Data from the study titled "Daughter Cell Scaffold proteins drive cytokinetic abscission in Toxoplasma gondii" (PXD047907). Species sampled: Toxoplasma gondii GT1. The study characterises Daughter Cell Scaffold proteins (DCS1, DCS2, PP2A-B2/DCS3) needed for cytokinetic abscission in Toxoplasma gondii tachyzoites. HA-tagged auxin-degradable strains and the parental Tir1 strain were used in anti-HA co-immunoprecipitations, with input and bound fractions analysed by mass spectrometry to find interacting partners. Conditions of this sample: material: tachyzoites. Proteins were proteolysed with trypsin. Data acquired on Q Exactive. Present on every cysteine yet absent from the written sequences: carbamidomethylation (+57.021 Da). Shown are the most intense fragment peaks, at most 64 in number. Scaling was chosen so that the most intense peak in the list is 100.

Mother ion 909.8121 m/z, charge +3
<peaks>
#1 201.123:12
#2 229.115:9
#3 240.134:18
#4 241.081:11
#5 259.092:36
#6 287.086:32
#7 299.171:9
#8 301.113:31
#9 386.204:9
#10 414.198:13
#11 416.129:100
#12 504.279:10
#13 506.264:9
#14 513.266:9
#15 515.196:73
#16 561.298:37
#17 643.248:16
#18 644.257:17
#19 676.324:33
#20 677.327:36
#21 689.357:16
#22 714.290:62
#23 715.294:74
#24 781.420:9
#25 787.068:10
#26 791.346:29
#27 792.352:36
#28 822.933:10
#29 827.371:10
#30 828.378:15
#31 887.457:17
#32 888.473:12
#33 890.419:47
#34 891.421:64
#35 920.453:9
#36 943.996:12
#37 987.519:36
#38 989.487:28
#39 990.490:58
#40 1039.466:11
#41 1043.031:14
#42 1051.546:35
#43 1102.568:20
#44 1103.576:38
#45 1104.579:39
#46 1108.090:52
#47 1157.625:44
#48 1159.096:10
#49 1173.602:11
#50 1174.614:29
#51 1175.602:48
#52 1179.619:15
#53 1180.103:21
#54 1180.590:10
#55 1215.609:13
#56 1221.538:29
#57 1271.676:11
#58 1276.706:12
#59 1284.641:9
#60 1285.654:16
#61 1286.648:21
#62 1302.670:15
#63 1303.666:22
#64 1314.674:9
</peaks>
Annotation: 689.357: y7 | 822.933: y15++ | 887.457: y16++ +E | 943.996: y17++ +L | 987.519: y18++ +S | 1051.546: y19++ +Q | 1108.090: y20++ +I | 1157.625: y21++ +V | 1271.676: y23++ +DI | 301.113: b3 +GQD | 414.198: b4 +I | 513.266: b5 +V | 1043.031: y19-NH3++ | 1103.576: b20-NH3++ | 386.204: a4
Rank 1: GQDIVIQSLEVTIRPPYEPSSVSGR
Assignment confidence: 0.90
Other candidates: none found
Modified residues: none | Calculated monoisotopic mass: 2726.4239 Da | Matched intensity: 21% | Bond coverage: 10 of 24 | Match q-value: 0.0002 | Measured neutral mass: 2726.414 Da